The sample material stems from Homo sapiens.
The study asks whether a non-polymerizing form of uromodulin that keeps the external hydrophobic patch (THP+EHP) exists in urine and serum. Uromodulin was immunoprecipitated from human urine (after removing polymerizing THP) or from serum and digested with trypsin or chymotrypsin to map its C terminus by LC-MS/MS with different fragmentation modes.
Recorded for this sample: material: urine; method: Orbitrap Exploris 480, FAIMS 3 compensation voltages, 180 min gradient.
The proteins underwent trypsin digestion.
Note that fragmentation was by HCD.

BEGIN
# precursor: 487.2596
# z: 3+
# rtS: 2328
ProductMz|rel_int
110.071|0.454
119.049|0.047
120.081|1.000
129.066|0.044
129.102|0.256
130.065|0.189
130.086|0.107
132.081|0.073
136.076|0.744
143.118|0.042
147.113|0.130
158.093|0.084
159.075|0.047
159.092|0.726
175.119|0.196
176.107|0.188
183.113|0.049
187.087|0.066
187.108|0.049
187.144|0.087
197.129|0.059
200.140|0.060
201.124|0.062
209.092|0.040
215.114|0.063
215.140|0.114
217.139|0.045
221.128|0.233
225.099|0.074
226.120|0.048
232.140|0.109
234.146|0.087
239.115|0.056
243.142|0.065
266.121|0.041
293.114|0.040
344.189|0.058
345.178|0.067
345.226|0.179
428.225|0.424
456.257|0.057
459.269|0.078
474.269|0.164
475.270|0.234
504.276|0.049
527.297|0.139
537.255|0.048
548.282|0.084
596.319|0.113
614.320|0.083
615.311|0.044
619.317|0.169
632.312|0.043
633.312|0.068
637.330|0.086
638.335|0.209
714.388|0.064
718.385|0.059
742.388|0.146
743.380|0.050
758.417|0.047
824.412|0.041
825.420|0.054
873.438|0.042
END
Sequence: RGVDVSQVAWQSK
Confidence in the match: very high, 99%
PTMs: none | Error: -0.7 ppm | Bond coverage: 8 of 12 | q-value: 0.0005 | Protein match: Ketohexokinase (KHK, P50053) | Location: 79-91 | Order taken from the database: R1-D4, W10-Q11
Marked peaks: 159.092 (imm W), 428.225 (b4+), 129.102 (y1-H2O+), 619.317 (y5+), 742.388 (b7+), 527.297 (b5+), 147.113 (y1+), 596.319 (b6-H2O+), 130.086 (y1-NH3+), 234.146 (y2+), 548.282 (y4+), 614.320 (b6+), 345.178 (y3-NH3+), 714.388 (a7+), 718.385 (y6+), 344.189 (y3-H2O+), 615.311 (y11-NH3++), 824.412 (b8-NH3+)